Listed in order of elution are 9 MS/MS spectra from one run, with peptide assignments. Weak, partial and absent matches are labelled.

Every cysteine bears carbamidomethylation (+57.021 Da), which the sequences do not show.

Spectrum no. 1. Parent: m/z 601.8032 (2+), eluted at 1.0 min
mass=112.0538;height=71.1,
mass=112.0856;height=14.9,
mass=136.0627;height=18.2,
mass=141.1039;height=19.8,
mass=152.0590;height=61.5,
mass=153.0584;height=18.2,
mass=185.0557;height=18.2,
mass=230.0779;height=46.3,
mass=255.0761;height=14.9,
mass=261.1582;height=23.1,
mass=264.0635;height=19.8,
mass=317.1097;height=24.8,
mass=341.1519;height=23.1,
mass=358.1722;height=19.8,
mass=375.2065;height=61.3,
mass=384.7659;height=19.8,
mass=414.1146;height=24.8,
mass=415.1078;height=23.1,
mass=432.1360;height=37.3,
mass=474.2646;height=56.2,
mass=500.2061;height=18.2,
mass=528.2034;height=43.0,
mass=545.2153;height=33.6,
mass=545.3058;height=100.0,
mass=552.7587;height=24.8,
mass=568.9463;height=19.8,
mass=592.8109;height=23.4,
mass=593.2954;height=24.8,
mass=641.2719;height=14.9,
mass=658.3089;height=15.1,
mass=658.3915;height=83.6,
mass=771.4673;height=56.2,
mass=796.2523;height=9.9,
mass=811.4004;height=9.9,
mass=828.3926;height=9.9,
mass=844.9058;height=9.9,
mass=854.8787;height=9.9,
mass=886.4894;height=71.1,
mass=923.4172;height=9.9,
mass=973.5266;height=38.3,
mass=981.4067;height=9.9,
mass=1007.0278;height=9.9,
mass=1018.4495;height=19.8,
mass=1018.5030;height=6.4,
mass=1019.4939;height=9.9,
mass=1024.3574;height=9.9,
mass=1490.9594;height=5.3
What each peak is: y(5)+ 545.3058 | y(6)+ 658.3915 | y(8)+ 886.4894 | y(4)+ 474.2646 | y(7)+ 771.4673 | b(2)+ 230.0779 | b(5)-NH3+ 528.2034 | y(9)+ 973.5266 | b(4)+ 432.1360 | b(5)+ 545.2153 | b(3)+ 317.1097 | parent-NH3++ 593.2954 | y(2)+ 261.1582 | b(4)-NH3+ 415.1078 | y(3)-NH3+ 358.1722 | b(6)+ 658.3089 | b(6)-NH3+ 641.2719
Call: DNSDIIAVNNK (prob. 99%)
Chemical formula: C49H83N15O20; Error: -1.7 ppm; Explained intensity: 54%

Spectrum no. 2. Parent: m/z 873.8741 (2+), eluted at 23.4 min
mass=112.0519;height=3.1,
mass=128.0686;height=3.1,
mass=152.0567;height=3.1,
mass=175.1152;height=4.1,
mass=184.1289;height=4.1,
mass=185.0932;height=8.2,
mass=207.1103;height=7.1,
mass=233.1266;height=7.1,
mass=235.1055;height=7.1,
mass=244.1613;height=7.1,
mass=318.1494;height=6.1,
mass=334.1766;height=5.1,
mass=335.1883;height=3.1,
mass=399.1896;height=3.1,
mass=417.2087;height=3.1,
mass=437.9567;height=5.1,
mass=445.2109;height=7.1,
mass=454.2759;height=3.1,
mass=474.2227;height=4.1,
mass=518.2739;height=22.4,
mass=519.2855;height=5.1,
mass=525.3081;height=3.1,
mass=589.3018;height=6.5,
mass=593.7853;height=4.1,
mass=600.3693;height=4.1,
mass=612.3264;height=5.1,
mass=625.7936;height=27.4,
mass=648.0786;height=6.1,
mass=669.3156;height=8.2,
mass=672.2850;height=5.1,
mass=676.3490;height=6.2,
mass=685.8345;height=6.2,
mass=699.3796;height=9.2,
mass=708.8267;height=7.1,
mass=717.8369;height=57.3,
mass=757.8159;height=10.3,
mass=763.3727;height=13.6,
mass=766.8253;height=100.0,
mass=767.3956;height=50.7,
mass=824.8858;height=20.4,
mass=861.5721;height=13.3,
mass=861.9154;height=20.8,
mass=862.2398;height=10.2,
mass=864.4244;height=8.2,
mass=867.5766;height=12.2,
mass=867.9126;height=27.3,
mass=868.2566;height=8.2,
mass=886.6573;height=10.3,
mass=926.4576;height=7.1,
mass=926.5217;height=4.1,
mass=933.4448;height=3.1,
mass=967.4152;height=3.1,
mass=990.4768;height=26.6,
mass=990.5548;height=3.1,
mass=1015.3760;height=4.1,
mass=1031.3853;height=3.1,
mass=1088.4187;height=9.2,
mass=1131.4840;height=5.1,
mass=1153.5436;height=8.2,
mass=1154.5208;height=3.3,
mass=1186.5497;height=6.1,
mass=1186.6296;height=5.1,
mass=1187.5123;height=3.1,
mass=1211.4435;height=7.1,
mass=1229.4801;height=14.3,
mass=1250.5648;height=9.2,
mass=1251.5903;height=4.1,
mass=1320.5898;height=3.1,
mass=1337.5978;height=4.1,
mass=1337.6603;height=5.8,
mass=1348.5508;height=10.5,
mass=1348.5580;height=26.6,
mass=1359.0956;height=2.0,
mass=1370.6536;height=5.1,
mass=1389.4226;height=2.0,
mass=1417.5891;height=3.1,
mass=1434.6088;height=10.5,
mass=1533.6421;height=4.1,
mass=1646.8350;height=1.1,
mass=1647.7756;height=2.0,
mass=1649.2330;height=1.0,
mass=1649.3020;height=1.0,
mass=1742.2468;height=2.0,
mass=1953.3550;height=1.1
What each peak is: y(14)++ 766.8253 | y(14)-H3PO4++ 717.8369 | y(12)-H3PO4++ 625.7936 | y(10)-H3PO4+ 990.4768 | y(12)+ 1348.5580 | y(4)+ 518.2739 | parent-H3PO4++ 824.8858 | b(12)+ 1229.4801 | y(7)+ 763.3727 | y(14)-H2O++ 757.8159 | y(12)-H3PO4+ 1250.5648 | y(7)-CH4SO+ 699.3796 | y(11)-H3PO4+ 1153.5436 | y(8)+ 864.4244 | internal-PS 185.0932 | y(13)-H3PO4++ 669.3156 | b(12)-H2O+ 1211.4435 | internal-PSPY 445.2109 | y(5)+ 589.3018 | y(6)+ 676.3490 | b(12)-H3PO4+ 1131.4840 | y(13)-H3PO4+ 1337.5978 | b(4)+ 399.1896 | y(4)-CH4SO+ 454.2759 | y(9)-H3PO4+ 933.4448 | y(11)-CH4SO+ 1187.5123 | y(13)-H2O+ 1417.5891
Call: DVPSPYGS(+79.97)TSSAPVM(+15.99)R (prob. 98%)
Chemical formula: C70H112N19O29PS; Error: +0.3 ppm; Explained intensity: 53%

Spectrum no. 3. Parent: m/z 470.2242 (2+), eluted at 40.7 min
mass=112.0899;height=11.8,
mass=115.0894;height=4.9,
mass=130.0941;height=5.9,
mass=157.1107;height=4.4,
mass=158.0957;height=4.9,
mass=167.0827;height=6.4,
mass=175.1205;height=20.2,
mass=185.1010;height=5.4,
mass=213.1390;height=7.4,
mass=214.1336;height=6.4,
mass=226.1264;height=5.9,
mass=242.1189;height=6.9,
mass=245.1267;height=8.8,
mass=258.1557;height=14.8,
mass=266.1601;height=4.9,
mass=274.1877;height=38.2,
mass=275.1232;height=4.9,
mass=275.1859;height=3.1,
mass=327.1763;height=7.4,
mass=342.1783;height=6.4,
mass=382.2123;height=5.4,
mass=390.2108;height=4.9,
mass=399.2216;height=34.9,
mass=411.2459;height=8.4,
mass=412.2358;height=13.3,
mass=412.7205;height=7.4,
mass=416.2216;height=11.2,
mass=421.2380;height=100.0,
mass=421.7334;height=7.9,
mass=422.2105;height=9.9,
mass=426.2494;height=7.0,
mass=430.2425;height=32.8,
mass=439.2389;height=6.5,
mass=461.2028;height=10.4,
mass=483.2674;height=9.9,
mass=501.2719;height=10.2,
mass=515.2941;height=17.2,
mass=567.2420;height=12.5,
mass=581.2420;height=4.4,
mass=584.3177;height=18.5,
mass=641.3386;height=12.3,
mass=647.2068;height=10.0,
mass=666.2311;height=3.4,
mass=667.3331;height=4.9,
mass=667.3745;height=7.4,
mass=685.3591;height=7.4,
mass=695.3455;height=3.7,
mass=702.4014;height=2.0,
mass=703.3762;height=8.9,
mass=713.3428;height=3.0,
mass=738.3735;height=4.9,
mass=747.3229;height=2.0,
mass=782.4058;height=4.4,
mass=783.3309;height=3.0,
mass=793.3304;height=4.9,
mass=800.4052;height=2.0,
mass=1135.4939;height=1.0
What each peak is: parent-H3PO4++ 421.2380 | y(1)+ 175.1205 | y(6)-H3PO4+ 584.3177 | y(5)+ 515.2941 | b(2)+ 258.1557 | y(4)+ 416.2216 | b(5)-H3PO4+ 483.2674 | y(2)-NH3+ 245.1267 | b(3)-H3PO4+ 327.1763 | y(7)-H3PO4+ 685.3591 | b(4)-H3PO4+ 426.2494 | y(3)-NH3+ 342.1783 | b(5)+ 581.2420 | y(7)+ 783.3309 | b(7)-H2O+ 747.3229
Call: RTS(+79.97)VGPSR (prob. 98%)
Chemical formula: C34H63N14O15P; Error: +0.4 ppm; Explained intensity: 40%

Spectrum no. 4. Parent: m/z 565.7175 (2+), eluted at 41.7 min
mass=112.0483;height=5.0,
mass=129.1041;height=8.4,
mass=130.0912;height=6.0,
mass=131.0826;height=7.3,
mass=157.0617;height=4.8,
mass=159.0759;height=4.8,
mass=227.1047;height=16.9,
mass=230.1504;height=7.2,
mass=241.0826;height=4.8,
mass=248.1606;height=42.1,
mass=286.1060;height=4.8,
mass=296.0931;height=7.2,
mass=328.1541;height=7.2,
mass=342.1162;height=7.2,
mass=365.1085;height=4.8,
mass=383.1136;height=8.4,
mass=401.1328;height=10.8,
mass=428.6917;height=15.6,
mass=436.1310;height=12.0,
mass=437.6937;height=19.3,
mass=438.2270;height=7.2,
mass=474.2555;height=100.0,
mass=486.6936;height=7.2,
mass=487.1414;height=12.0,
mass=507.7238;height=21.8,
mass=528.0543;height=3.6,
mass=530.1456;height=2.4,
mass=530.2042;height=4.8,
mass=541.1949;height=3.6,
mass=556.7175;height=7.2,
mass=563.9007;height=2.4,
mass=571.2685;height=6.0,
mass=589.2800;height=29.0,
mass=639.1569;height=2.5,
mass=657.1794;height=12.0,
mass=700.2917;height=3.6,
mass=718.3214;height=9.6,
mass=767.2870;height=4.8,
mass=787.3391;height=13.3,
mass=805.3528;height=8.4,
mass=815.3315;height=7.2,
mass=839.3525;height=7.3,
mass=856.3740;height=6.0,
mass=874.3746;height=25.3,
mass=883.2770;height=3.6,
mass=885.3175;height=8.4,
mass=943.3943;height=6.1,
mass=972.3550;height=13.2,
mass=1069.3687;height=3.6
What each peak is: y(4)+ 474.2555 | y(2)+ 248.1606 | y(5)+ 589.2800 | y(8)-H3PO4+ 874.3746 | y(8)-H3PO4++ 437.6937 | internal-PE 227.1047 | y(7)-H3PO4+ 787.3391 | y(8)+ 972.3550 | b(6)+ 657.1794 | y(6)+ 718.3214 | y(7)+ 885.3175 | a(2)+ 131.0826 | y(2)-H2O+ 230.1504 | parent-H2O++ 556.7175 | y(5)-H2O+ 571.2685 | b(2)+ 159.0759 | y(9)++ 530.2042 | b(8)+ 883.2770 | b(6)-H2O+ 639.1569
Call: ASSS(+79.97)EDPETK (prob. 80%); alternatively ASS(+79.97)SEDPETK (prob. 20%)

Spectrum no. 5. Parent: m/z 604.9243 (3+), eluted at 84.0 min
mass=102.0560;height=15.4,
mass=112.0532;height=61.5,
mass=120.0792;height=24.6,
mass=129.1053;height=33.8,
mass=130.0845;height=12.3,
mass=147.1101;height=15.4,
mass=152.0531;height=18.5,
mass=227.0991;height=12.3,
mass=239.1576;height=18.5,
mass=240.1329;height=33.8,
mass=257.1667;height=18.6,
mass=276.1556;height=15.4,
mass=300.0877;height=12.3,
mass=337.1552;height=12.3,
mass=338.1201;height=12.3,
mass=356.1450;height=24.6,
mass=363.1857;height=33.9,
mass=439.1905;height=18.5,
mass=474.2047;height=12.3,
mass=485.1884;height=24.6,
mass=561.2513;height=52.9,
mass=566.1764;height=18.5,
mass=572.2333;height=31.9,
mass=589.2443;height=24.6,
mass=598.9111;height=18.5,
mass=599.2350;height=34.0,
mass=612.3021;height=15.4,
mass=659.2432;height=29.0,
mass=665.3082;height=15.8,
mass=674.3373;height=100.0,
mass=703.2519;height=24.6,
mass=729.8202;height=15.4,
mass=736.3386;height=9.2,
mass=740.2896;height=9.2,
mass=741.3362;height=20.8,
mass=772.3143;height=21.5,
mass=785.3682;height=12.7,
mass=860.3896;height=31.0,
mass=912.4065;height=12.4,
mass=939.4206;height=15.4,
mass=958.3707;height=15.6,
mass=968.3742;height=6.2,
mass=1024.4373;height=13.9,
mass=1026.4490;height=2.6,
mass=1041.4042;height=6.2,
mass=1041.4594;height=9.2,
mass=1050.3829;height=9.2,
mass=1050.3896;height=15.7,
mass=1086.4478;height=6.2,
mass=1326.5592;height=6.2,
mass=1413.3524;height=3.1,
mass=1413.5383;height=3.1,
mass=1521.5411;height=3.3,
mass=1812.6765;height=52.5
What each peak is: y(6)-H3PO4+ 674.3373 | y(5)-H3PO4+ 561.2513 | internal-PEEEN 599.2350 | y(3)+ 363.1857 | b(2)-NH3+ 240.1329 | y(8)-H3PO4+ 860.3896 | b(2)-H2O++ 120.0792 | internal-PEE 356.1450 | internal-PEEE 485.1884 | y(6)+ 772.3143 | b(6)+ 741.3362 | parent-H2O+++ 598.9111 | y(8)+ 958.3707 | imm E 102.0560 | b(5)+ 612.3021 | y(1)+ 147.1101 | y(2)+ 276.1556 | y(13)-H3PO4++ 729.8202 | b(9)-NH3+ 1024.4373 | b(8)+ 912.4065 | y(1)-NH3+ 130.0845 | b(9)+ 1041.4594
Call: KQPEEENGELS(+79.97)ESEK (prob. 95%); alternatively KQPEEENGELSES(+79.97)EK (prob. 5%)
Chemical formula: C70H114N19O35P; Error: +2.7 ppm; Explained intensity: 51%

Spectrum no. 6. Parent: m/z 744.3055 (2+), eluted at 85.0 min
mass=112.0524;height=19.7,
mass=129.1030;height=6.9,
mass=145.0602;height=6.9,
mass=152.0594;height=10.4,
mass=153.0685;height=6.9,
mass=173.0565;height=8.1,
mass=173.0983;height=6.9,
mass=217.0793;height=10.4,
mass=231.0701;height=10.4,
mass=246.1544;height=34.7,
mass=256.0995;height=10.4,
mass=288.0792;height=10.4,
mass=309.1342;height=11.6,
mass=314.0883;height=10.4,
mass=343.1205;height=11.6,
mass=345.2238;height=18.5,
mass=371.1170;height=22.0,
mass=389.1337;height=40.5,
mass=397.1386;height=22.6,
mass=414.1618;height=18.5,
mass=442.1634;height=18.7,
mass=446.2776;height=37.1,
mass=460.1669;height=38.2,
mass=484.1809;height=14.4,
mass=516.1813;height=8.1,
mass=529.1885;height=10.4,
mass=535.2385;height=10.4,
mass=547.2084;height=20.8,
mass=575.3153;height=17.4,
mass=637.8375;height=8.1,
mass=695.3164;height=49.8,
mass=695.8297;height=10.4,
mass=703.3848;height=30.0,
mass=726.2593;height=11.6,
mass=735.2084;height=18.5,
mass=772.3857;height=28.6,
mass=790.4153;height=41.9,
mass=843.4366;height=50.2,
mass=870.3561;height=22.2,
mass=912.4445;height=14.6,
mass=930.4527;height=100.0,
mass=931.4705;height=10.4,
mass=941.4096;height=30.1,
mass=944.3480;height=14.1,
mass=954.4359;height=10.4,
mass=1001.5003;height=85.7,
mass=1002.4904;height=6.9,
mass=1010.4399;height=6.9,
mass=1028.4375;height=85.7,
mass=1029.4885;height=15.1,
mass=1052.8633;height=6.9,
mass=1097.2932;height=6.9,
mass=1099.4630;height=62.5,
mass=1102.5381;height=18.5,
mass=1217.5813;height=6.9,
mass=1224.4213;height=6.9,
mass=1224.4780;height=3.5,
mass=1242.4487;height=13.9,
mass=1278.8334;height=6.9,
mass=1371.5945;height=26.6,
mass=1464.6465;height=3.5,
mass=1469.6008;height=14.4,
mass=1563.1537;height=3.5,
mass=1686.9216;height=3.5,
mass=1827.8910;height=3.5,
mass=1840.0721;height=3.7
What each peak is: y(9)-H3PO4+ 930.4527 | y(10)-H3PO4+ 1001.5003 | y(9)+ 1028.4375 | y(10)+ 1099.4630 | y(8)-H3PO4+ 843.4366 | parent-H3PO4++ 695.3164 | b(4)+ 389.1337 | b(5)+ 460.1669 | y(4)+ 446.2776 | y(2)+ 246.1544 | y(8)+ 941.4096 | y(6)+ 703.3848 | y(7)-H3PO4+ 772.3857 | y(7)+ 870.3561 | b(4)-H2O+ 371.1170 | b(6)+ 547.2084 | b(5)-H2O+ 442.1634 | y(3)+ 345.2238 | y(11)-H3PO4+ 1102.5381 | y(5)+ 575.3153 | b(10)-H3PO4+ 944.3480 | b(12)+ 1242.4487 | b(3)+ 288.0792 | b(6)-H2O+ 529.1885 | b(2)+ 173.0565 | a(2)+ 145.0602 | y(9)-H2O+ 1010.4399 | y(12)-H3PO4+ 1217.5813 | b(12)-H2O+ 1224.4213
Call: DGDTASAS(+79.97)QETVAR (prob. 99%)
Chemical formula: C54H91N18O29P; Error: +1.8 ppm; Explained intensity: 68%

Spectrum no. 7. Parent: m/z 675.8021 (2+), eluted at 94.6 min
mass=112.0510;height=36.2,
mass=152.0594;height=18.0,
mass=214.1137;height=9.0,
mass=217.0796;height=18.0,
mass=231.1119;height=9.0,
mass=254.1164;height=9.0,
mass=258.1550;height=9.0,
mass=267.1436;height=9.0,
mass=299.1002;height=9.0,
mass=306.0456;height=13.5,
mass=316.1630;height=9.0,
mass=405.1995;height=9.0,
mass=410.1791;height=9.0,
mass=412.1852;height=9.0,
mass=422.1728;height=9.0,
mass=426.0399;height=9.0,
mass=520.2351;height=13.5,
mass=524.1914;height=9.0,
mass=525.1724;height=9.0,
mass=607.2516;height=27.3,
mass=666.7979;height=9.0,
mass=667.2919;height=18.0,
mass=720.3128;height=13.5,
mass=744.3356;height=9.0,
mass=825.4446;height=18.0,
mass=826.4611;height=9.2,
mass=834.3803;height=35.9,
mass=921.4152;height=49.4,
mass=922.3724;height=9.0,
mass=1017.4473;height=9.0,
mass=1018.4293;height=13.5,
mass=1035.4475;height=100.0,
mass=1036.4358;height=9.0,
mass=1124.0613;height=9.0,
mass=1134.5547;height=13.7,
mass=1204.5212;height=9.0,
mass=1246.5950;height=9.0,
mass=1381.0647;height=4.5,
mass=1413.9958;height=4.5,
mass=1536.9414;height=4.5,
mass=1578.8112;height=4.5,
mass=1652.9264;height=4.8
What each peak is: y(9)+ 1035.4475 | y(8)+ 921.4152 | y(7)+ 834.3803 | y(5)+ 607.2516 | b(2)+ 217.0796 | parent-NH3++ 667.2919 | y(4)+ 520.2351 | y(9)-NH3+ 1018.4293 | y(3)+ 405.1995 | b(4)-H2O+ 412.1852 | parent-H2O++ 666.7979 | y(9)-H2O+ 1017.4473
Call: DTVNSNLSDEEK (prob. 99%)
Chemical formula: C53H87N15O26; Error: -3.7 ppm; Explained intensity: 50%

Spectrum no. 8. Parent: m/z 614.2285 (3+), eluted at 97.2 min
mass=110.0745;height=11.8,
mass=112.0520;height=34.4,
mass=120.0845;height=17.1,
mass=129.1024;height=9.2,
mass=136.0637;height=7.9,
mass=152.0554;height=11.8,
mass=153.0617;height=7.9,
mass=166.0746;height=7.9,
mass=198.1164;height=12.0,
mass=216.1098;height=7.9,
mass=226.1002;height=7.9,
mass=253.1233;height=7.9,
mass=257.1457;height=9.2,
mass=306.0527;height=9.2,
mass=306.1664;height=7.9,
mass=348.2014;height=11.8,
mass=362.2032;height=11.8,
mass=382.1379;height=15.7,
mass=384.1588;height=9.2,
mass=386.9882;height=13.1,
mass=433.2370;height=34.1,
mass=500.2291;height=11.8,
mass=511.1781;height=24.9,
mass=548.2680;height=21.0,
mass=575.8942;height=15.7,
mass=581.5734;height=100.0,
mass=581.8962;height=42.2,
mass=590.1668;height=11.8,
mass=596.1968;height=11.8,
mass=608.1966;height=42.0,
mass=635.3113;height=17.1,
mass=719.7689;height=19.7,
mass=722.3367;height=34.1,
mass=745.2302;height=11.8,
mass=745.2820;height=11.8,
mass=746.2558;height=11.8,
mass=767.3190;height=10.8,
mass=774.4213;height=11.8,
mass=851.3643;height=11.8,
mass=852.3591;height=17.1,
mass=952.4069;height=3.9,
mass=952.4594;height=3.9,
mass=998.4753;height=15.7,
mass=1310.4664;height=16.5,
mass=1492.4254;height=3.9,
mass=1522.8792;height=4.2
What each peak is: parent-H3PO4+++ 581.5734 | b(5)-H3PO4+ 608.1966 | y(5)+ 433.2370 | y(8)+ 722.3367 | b(8)-H3PO4++ 511.1781 | y(6)+ 548.2680 | b(13)-H3PO4++ 719.7689 | y(7)+ 635.3113 | b(11)-H3PO4+ 1310.4664 | internal-DEH 382.1379 | y(4)+ 362.2032 | y(9)+ 851.3643 | y(1)-H2O+ 129.1024
Call: (+42.01)-S(+79.97)DDEHHFESSDAGASK (prob. 99%)
Chemical formula: C71H102N21O35P; Error: +2.8 ppm; Explained intensity: 48%

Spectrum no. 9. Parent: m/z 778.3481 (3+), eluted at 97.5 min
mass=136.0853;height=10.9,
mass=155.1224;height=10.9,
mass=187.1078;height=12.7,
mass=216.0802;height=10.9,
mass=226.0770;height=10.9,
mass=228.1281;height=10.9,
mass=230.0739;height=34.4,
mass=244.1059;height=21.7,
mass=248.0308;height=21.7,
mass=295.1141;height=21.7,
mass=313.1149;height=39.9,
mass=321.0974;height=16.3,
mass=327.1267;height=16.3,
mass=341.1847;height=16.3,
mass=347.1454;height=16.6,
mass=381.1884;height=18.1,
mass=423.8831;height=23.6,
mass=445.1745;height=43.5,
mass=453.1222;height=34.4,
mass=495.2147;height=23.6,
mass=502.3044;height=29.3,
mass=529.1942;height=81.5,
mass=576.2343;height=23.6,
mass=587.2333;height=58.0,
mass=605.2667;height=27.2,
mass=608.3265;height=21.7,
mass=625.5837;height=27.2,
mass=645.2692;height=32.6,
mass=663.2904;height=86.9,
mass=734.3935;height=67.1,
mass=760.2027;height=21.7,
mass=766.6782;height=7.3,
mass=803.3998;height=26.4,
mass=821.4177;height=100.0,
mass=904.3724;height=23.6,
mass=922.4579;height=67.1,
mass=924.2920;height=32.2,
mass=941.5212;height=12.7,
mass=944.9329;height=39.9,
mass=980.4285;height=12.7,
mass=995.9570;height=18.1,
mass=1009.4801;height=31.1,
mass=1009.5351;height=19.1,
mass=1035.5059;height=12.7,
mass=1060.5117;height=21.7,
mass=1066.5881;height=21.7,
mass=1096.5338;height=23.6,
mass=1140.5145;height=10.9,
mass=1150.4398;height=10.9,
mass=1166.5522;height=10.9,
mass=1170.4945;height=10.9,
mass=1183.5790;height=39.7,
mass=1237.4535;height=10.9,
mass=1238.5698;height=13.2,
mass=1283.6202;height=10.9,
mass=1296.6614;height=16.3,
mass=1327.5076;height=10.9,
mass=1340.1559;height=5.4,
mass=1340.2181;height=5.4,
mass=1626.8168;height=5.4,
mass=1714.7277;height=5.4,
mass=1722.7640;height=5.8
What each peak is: y(7)+ 821.4177 | y(6)+ 734.3935 | y(8)+ 922.4579 | b(4)+ 445.1745 | y(17)++ 944.9329 | y(11)+ 1183.5790 | b(2)+ 230.0739 | b(8)+ 924.2920 | y(9)+ 1009.4801 | y(4)+ 502.3044 | y(7)-H2O+ 803.3998 | y(10)+ 1096.5338 | y(20)-H3PO4++ 1060.5117 | y(12)+ 1296.6614 | y(11)-NH3+ 1166.5522
Call: DNNTPSQS(+79.97)IISSSTSTMQNLK (prob. 55%); alternatively DNNTPS(+79.97)QSIISSSTSTMQNLK (prob. 35%); alternatively DNNT(+79.97)PSQSIISSSTSTMQNLK (prob. 5%)

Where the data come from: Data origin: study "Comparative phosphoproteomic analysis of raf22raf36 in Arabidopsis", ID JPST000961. Derived from Arabidopsis thaliana. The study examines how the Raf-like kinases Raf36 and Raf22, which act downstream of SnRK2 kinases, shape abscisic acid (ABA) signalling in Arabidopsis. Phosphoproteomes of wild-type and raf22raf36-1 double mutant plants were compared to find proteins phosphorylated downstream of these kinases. The digest was prepared with trypsin. Data were collected on TripleTOF 5600.